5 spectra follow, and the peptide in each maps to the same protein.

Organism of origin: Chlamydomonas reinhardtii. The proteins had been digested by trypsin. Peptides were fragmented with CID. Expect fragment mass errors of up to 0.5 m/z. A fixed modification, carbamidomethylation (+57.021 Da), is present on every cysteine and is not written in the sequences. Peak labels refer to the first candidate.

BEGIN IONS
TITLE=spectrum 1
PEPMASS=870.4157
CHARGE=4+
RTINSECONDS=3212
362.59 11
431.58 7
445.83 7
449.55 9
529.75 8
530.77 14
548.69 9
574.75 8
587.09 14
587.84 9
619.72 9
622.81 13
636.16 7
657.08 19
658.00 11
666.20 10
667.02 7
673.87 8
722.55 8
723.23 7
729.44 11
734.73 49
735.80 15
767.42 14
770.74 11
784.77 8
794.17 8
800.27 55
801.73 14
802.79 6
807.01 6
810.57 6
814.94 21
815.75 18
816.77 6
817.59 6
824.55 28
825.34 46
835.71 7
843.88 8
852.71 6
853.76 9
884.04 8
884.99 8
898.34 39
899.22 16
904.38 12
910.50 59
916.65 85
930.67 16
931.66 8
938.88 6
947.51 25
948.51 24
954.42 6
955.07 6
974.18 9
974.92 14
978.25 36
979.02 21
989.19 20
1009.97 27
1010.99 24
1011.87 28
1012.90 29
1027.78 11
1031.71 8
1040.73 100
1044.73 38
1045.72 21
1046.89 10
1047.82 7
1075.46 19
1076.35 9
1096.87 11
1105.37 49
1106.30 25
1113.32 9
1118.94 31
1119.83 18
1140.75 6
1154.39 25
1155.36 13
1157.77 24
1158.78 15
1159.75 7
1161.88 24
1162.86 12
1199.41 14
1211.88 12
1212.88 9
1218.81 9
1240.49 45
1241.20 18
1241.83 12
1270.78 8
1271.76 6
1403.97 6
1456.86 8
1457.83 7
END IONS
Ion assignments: y7+ 801.73; y8+ +E 930.67; y9+ +N 1044.73; y10+ +L 1157.77; y11+ +L 1270.78; y11++ 636.16; y13+ +GE 1456.86; y16++ +FVE 916.65; y17++ +D 974.18; y18++ +A 1009.97; y19++ +M 1075.46; y20++ +S 1118.94; y21++ +A 1154.39; y22++ +D 1211.88; y23++ +G 1240.49; y26+++ +DEH 954.42; y27+++ +A 978.25; b11++ 587.09; b13++ +AS 666.20; b16++ +MAD 824.55; b17++ +F 898.34; b18++ +V 947.51; b20++ +EG 1040.73; b21++ +E 1105.37; b22++ +L 1161.88; b26++ 1403.97; y10-NH3+ 1140.75; b20-H2O++ 1031.71; y7+ 13C 802.79; y8+ 13C 931.66; y9+ 13C 1045.72; y10+ 13C 1158.78; y11+ 13C 1271.76; y13+ 13C 1457.83
Rank 1: (-17.03)-QLHSVADEHGDASMADFVEGELLNEQVEAVKK (confidence 99%)

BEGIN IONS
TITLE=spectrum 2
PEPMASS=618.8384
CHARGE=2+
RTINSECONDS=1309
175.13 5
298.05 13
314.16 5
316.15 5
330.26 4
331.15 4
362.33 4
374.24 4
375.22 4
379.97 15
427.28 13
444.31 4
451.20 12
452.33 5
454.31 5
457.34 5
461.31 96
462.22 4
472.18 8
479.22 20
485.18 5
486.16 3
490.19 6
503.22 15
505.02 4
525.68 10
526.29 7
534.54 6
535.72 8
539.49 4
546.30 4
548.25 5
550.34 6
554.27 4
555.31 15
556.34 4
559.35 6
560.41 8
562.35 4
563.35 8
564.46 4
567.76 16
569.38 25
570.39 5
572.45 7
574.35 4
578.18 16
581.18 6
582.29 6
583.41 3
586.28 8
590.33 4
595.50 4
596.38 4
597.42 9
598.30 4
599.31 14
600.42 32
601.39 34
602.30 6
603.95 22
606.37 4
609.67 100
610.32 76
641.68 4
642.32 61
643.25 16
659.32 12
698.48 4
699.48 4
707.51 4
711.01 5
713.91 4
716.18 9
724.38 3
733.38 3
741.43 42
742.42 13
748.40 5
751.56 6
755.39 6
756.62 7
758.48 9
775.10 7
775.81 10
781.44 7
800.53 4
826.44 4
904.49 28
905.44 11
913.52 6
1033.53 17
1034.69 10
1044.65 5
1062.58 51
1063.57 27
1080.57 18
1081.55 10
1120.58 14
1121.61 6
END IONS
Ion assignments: y1+ +R 175.13; y2+ +R 331.15; y3+ +L 444.31; y4+ +Q 572.45; y5+ +S 659.32; y6+ +V 758.48; y6++ 379.97; y9++ +SEY 569.38; b3+ +VSE 316.15; b4+ +Y 479.22; b5+ +V 578.18; b9+ 1062.58; y2-NH3+ 314.16; y3-NH3+ 427.28; y4-NH3+ 555.31; y6-NH3+ 741.43; y7-NH3+ 904.49; y8-NH3+ 1033.53; y9-NH3+ 1120.58; b3-H2O+ 298.05; b9-H2O+ 1044.65; a4+ 451.20; y7++ or b4-H2O+ 461.31; b5-H2O+ or y9-H2O++ 560.41; precursor-H2O++ 609.67; y4-NH3+ 13C 556.34; y6-NH3+ 13C 742.42; y7-NH3+ 13C 905.44; y8-NH3+ 13C 1034.69; b9+ 13C 1063.57; y9-NH3+ 13C 1121.61
Rank 1: VSEYVSQLRR (confidence 99%)

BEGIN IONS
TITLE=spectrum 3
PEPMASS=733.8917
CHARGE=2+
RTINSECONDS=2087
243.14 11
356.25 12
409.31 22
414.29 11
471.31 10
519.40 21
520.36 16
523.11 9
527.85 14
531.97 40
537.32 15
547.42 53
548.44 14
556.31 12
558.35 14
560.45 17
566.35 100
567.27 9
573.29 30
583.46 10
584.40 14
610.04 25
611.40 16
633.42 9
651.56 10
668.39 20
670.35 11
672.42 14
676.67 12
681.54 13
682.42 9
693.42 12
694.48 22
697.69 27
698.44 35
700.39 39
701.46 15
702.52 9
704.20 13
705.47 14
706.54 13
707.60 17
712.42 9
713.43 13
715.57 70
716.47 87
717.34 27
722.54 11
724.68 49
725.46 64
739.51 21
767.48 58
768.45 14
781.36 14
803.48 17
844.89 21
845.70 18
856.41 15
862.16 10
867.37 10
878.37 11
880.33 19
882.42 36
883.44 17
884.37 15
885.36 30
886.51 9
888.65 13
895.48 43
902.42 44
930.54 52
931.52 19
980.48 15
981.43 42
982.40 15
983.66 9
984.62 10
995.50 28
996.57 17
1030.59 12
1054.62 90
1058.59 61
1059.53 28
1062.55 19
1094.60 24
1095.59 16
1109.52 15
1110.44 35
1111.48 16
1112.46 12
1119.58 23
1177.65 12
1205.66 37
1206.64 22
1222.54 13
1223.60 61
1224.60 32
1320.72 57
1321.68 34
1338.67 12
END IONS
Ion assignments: y3+ +FDK 409.31; y4+ +Q 537.32; y5+ +Y 700.39; y7+ +GV 856.41; b6+ 611.40; b7+ +G 668.39; b8+ +V 767.48; b9+ +Y 930.54; b10+ +Q 1058.59; b11+ +F 1205.66; b12+ +D 1320.72; precursor-H2O++ 724.68; y5+ 13C 701.46; b8+ 13C 768.45; b9+ 13C 931.52; b10+ 13C 1059.53; b11+ 13C 1206.64; b12+ 13C 1321.68
Rank 1: RVGQGLGVYQFDK (confidence 99%)

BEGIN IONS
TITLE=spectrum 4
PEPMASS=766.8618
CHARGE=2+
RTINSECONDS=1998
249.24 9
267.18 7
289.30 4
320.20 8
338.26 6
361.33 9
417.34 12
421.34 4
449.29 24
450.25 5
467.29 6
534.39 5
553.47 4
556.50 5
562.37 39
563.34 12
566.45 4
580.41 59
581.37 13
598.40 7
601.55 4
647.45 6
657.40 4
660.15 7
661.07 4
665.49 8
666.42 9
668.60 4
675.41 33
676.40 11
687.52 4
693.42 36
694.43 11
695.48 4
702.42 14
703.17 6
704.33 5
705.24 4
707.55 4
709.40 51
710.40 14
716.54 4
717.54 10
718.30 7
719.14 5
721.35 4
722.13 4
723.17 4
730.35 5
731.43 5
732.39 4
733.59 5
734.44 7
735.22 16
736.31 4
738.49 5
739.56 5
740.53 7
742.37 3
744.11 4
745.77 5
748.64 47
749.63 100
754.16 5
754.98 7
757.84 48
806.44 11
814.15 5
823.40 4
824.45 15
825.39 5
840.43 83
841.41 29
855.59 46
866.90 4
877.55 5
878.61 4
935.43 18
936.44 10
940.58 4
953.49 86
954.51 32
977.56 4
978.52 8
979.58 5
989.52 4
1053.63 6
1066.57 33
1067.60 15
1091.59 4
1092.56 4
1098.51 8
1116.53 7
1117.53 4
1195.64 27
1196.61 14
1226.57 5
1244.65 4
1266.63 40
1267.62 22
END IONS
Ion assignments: y2+ +NR 289.30; y3+ +Q 417.34; y5+ +EY 709.40; y6+ +M 840.43; y7+ +L 953.49; y8+ +L 1066.57; y9+ +E 1195.64; y9++ 598.40; y10+ +A 1266.63; y11++ +H 702.42; b2+ +EH 267.18; b3+ +A 338.26; b4+ +E 467.29; b6+ +LL 693.42; b7+ +M 824.45; b9+ +EY 1116.53; b10+ +Q 1244.65; y6-NH3+ 823.40; b2-H2O+ 249.24; b3-H2O+ 320.20; b4-H2O+ 449.29; b6-H2O+ 675.41; b7-H2O+ 806.44; b9-H2O+ 1098.51; b10-H2O+ 1226.57; b5-H2O+ or y4-H2O+ 562.37; y4+ or b5+ 580.41; b8-H2O+ or y7-H2O+ 935.43; precursor-H2O++ 757.84; b6-H2O+ 13C 676.40; b6+ 13C 694.43; y5+ 13C 710.40; b7+ 13C 825.39; y6+ 13C 841.41; y7+ 13C 954.51; y8+ 13C 1067.60; b9+ 13C 1117.53; y9+ 13C 1196.61; y10+ 13C 1267.62
Rank 1: EHAELLMEYQNR (confidence 99%)

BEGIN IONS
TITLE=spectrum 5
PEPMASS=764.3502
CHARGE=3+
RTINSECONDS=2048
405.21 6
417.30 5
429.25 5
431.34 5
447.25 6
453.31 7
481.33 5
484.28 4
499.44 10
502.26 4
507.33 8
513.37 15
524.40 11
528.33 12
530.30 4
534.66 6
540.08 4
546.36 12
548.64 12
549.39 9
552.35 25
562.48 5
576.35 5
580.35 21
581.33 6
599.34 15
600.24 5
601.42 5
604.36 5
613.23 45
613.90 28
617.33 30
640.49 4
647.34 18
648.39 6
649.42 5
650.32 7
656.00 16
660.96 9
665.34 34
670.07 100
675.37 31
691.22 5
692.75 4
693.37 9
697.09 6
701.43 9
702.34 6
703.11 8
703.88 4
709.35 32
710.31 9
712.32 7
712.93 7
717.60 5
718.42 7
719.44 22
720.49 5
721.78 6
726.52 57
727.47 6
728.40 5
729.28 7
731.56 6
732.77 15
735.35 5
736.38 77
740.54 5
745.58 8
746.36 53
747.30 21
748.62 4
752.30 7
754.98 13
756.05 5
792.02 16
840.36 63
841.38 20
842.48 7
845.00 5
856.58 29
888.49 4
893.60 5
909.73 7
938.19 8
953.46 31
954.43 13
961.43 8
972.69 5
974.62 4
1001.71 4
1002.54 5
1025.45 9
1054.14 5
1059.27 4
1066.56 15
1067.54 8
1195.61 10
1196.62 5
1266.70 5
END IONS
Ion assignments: y3+ +QNR 417.30; y4+ +Y 580.35; y5+ +E 709.35; y6+ +M 840.36; y7+ +L 953.46; y8+ +L 1066.56; y9+ +E 1195.61; y10+ +A 1266.70; y13++ +REH 845.00; b8+ 888.49; b9+ +H 1025.45; b9++ 513.37; b10++ +A 548.64; b11++ +E 613.23; b12++ +L 670.07; b13++ +L 726.52; b14++ +M 792.02; b14+++ 528.33; b15++ +E 856.58; b16++ +Y 938.19; b12-H2O++ 660.96; y4+ 13C 581.33; y5+ 13C 710.31; y6+ 13C 841.38; y7+ 13C 954.43; y8+ 13C 1067.54; y9+ 13C 1196.62
Rank 1: AGSEEEREHAELLMEYQNR (confidence 99%)

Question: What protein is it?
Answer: Ferritin (Fer1, Q8LRU1).

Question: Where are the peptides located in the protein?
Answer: AGSEEEREHAELLMEYQNR (121-139), EHAELLMEYQNR (128-139), QLHSVADEHGDASMADFVEGELLNEQVEAVKK (184-215), VSEYVSQLRR (216-225), RVGQGLGVYQFDK (225-237).

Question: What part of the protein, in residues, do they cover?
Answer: 29%, that is 73 of 249 residues.